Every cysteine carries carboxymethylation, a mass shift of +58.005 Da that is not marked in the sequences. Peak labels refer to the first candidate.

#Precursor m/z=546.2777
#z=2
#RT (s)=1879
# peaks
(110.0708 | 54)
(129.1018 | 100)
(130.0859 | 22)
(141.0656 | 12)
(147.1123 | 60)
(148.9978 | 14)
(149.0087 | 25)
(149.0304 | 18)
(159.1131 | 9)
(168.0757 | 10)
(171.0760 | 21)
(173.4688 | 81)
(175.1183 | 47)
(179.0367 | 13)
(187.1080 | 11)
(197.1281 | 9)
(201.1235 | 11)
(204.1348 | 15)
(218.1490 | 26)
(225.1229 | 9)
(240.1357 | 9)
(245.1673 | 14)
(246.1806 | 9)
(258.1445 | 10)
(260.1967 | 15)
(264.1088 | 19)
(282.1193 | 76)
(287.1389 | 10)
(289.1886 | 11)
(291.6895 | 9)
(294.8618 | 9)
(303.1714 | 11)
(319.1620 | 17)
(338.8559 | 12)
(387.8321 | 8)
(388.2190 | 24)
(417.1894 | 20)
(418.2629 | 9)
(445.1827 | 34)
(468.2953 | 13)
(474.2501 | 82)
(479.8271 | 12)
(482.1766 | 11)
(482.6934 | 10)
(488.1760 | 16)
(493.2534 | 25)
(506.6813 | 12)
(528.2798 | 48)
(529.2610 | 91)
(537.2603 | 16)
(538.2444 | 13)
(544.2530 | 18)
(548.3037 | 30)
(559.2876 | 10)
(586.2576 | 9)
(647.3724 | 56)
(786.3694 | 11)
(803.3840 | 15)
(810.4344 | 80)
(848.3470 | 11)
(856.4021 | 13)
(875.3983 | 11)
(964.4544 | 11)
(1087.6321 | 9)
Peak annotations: imm H (110.0708) | y1-H2O (129.1018) | y1-NH3 (130.0859) | y1 (147.1123) | y2-NH3 (201.1235) | y2 (218.1490) | b3-H2O (264.1088) | b3 (282.1193) | y3 (289.1886) | a4 (417.1894) | b4 (445.1827) | y9++ (474.2501) | b5 (544.2530) | y6 (548.3037) | y7 (647.3724) | y8 (810.4344) | b9-H2O (856.4021)
Leading candidate: SGHYVTSAAAK
Match confidence: near certain
Elemental formula: C47H74N14O16
Calculated mass: 1090.5407 Da
Precursor error: +0.1 ppm
Bonds covered: 7 of 10
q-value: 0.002
Source protein: Cordon-bleu protein-like 1 (COBLL1, Q53SF7)
Residues: 876-886

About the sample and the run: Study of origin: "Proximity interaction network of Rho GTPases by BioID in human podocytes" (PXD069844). Species sampled: Homo sapiens. Sample conditions: material: immortalized podocytes, streptavidin pulldown; treatment: BioID bait Rac1; genotype: nucleotide-free mutant. Protease used: trypsin. The experiment used Orbitrap Fusion as its mass spectrometer.